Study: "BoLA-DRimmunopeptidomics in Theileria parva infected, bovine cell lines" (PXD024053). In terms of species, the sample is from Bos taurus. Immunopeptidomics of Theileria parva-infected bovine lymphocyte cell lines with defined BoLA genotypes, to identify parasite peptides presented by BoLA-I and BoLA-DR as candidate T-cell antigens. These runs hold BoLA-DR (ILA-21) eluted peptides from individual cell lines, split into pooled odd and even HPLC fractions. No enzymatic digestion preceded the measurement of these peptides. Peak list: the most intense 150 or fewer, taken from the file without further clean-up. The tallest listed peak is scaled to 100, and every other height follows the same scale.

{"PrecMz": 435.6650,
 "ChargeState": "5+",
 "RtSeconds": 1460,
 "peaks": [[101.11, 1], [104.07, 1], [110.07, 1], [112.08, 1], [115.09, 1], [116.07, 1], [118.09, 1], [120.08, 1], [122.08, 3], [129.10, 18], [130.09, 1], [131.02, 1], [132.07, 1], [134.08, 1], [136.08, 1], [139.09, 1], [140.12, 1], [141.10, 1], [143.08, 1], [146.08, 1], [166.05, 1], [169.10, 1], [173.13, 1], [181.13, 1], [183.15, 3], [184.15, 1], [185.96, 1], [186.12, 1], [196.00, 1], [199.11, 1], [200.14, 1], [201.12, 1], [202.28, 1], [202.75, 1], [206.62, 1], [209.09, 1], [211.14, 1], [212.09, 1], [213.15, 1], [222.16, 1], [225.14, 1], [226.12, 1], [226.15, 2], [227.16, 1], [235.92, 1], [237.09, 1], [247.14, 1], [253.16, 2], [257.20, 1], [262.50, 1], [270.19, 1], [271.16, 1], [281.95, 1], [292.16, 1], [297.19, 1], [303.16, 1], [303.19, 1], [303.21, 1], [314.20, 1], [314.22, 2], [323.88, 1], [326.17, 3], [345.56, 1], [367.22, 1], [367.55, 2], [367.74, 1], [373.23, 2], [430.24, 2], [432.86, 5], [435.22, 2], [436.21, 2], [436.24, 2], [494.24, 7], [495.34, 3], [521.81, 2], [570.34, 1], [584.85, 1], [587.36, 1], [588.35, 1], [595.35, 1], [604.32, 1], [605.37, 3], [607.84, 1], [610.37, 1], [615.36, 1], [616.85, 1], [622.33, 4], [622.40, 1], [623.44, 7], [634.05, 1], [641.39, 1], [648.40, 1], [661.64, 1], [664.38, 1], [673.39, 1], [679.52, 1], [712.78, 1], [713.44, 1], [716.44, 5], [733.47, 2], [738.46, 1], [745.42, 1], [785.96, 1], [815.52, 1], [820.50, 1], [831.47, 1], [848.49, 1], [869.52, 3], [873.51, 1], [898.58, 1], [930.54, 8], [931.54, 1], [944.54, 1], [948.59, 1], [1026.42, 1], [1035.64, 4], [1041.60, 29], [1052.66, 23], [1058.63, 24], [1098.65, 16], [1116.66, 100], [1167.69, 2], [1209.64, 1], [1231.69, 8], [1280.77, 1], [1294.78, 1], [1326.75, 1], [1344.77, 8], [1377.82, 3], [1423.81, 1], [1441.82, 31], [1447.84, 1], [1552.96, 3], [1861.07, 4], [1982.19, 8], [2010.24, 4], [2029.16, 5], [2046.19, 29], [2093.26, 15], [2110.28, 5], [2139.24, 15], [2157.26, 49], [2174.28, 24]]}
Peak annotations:
166.05 y(1) +M(+15.99)
237.09 y(2) +A
494.24 y(4) +TR
622.33 y(5) +K
1116.66 y(9)
1231.69 y(10) +D
1344.77 y(11) +L
1441.82 y(12) +P
1861.07 y(15) +KYK
2046.19 y(17) +GK
186.12 b(2) +KG
314.22 b(3) +K
605.37 b(5) +KY
303.19 b(5)++
733.47 b(6) +K
1058.63 b(9) +PLD
1552.96 b(13)
430.24 y(4)-CH4SO
604.32 y(5)-H2O
303.16 y(5)-NH3++
1052.66 y(9)-CH4SO
1098.65 y(9)-H2O
1167.69 y(10)-CH4SO
607.84 y(10)-NH3++
1280.77 y(11)-CH4SO
1326.75 y(11)-H2O
664.38 y(11)-NH3++
1377.82 y(12)-CH4SO
1423.81 y(12)-H2O
1982.19 y(17)-CH4SO
2029.16 y(17)-NH3
169.10 b(2)-NH3
297.19 b(3)-NH3
213.15 b(4)-NH3++
587.36 b(5)-H2O
588.35 b(5)-NH3
716.44 b(6)-NH3
1041.60 b(9)-NH3
101.11 a(1)
2174.28 p
183.15 int PL-CO
211.14 int PL
226.15 int KP
257.20 int KK
270.19 int LR
292.16 int KY
326.17 int PLD
495.34 int LRPK
595.35 int PLDLR
136.08 Imm-Y
184.15 int PL-CO isotope
227.16 int KP isotope
Candidate: KGKKYKPLDLRPKKTRAM(+15.99), probability 99%
PTMs: oxidation on M18; Elemental formula: C97H172N30O24S; Calculated monoisotopic mass: 2173.2881 Da; Error: +0.2 ppm; Intensity explained: 68%; Backbone bonds with an ion: 12 of 17; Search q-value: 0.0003